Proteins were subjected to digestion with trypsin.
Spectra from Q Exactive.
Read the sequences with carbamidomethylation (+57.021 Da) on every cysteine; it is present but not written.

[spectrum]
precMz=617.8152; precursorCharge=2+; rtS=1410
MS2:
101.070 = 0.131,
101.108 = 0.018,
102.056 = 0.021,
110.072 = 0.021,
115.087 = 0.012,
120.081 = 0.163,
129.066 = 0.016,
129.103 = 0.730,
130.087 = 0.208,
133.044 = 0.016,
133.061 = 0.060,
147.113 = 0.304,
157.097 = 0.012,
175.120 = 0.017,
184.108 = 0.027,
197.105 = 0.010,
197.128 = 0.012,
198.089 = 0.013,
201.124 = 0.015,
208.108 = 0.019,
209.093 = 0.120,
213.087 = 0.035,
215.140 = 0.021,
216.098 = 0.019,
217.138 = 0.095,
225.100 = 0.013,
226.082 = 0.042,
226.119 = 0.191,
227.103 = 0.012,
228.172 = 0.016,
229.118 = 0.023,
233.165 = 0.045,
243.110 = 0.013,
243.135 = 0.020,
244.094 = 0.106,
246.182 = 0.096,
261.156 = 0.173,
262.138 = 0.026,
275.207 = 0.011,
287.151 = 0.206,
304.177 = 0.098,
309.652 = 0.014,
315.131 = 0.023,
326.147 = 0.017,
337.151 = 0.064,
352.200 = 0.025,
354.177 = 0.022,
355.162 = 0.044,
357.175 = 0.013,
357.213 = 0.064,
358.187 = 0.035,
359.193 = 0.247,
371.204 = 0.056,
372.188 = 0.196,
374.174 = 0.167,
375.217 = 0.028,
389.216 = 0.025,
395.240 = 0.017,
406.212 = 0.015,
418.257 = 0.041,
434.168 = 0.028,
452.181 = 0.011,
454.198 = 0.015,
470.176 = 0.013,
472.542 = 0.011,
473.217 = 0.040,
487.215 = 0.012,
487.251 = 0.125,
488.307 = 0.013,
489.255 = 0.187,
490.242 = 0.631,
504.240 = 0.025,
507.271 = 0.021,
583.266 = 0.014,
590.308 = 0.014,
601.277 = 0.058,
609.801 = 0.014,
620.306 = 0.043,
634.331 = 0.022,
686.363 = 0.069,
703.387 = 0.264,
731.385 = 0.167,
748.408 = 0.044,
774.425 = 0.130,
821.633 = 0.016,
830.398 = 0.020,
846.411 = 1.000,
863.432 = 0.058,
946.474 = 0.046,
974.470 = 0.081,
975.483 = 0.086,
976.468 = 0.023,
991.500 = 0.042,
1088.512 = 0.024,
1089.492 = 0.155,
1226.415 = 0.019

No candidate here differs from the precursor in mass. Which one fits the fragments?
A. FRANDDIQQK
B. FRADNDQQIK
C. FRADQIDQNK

The answer is C, FRADQIDQNK.

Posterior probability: 99%
Annotated peaks: imm Q (101.07); imm K (101.11); imm F (120.08); y1-H2O (129.10); y1-NH3 (130.09); y1 (147.11); internal ID-CO (201.12); internal DQ-CO (216.10); internal ID (229.12); internal QN (243.11); internal DQ (244.09); y2 (261.16); b2-NH3 (287.15); b2 (304.18); b5 2+ (309.65); internal ADQ (315.13); internal DQI (357.18); b3-NH3 (358.19); y3-H2O (371.20); y3-NH3 (372.19); b3 (375.22); y3 (389.22); b4-NH3 (473.22); y4-NH3 (487.22); b4 (490.24); y4 (504.24); b5-NH3 (601.28); a6 (703.39); b6 (731.39); b7 (846.41); a8 (946.47); b8 (974.47); b9 (1088.51)